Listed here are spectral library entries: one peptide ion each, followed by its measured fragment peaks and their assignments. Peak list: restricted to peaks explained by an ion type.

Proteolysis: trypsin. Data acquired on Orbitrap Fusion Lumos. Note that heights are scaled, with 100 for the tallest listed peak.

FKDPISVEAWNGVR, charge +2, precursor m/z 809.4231
158.0925 = 2% = y1-NH3
169.0966 = 2% = internal SV-H2O
173.1284 = 2% = internal IS-CO
175.1187 = 9% = y1
183.1488 = 7% = internal PI-CO
185.0913 = 5% = internal DP-CO
187.1075 = 2% = internal SV
201.1233 = 3% = internal IS
211.1432 = 4% = internal PI
213.0868 = 4% = internal DP
244.1288 = 3% = internal KD
257.1605 = 1% = y2-NH3
276.1696 = 8% = b2
280.1644 = 2% = internal PIS-H2O
298.1761 = 5% = internal PIS
326.1705 = 3% = internal DPI
331.2081 = 2% = y3
373.1848 = 3% = b3-H2O
387.1861 = 3% = internal SVEA
391.1968 = 19% = b3
413.2036 = 1% = internal DPIS
428.2237 = 3% = y4-NH3
445.2527 = 2% = y4
494.2589 = 1% = b9++
614.3019 = 1% = y5-NH3
631.3247 = 4% = y5
702.3649 = 18% = y6
813.3975 = 2% = y7-H2O
831.4065 = 20% = y7
930.4758 = 14% = y8
999.4943 = 2% = y9-H2O
1000.4828 = 2% = y9-NH3
1017.5070 = 59% = y9
1130.5850 = 13% = y10
1209.6254 = 3% = y11-H2O
1210.6237 = 7% = y11-NH3
1227.6414 = 100% = y11
1342.6628 = 29% = y12
Estimated confidence: high, 99%

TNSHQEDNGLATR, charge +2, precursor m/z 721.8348
158.0909 = 14% = y1-NH3
175.1180 = 49% = y1
517.3093 = 20% = y5
631.3478 = 100% = y6
662.3068 = 13% = y12-H2O++
662.7914 = 16% = y12-NH3++
671.3043 = 13% = y12++
712.8262 = 18% = prec-H2O++
746.3745 = 47% = y7
875.4124 = 36% = y8
986.4471 = 18% = y9-NH3
1003.4662 = 27% = y9
Estimated confidence: high, 99%

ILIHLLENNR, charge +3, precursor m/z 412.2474
175.1186 = 13% = y1
199.1802 = 21% = a2
223.1550 = 29% = internal IH-CO
227.1750 = 5% = b2
251.1498 = 45% = internal IH
289.1625 = 3% = y2
364.2336 = 29% = internal LIH
386.1779 = 4% = y3-NH3
403.2049 = 15% = y3
477.3172 = 5% = b4
514.2341 = 3% = y4-H2O
515.2241 = 4% = y4-NH3
532.2460 = 28% = y4
590.3949 = 2% = b5
628.3024 = 4% = y5-NH3
645.3293 = 89% = y5
758.4134 = 100% = y6
878.4457 = 2% = y7-NH3
895.4698 = 87% = y7
Estimated confidence: high, 99%

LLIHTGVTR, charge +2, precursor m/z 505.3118
110.0712 = 14% = Imm-H
158.0920 = 1% = y1-NH3
175.1189 = 7% = y1
199.1803 = 24% = a2
223.1549 = 3% = internal IH-CO
227.1751 = 21% = b2
251.1497 = 8% = internal IH
258.1440 = 1% = internal TGV
276.1654 = 1% = y2
352.1986 = 2% = internal IHT
358.2089 = 5% = y3-NH3
364.2353 = 1% = internal LIH
395.2050 = 1% = internal HTGV
432.2566 = 16% = y4
477.3171 = 2% = b4
515.2920 = 2% = y5-H2O
516.2797 = 1% = y5-NH3
533.3038 = 49% = y5
652.3538 = 38% = y6-H2O
653.3395 = 3% = y6-NH3
670.3623 = 100% = y6
765.4299 = 21% = y7-H2O
766.4188 = 2% = y7-NH3
783.4452 = 47% = y7
878.5209 = 3% = y8-H2O
896.5291 = 11% = y8
Estimated confidence: high, 99%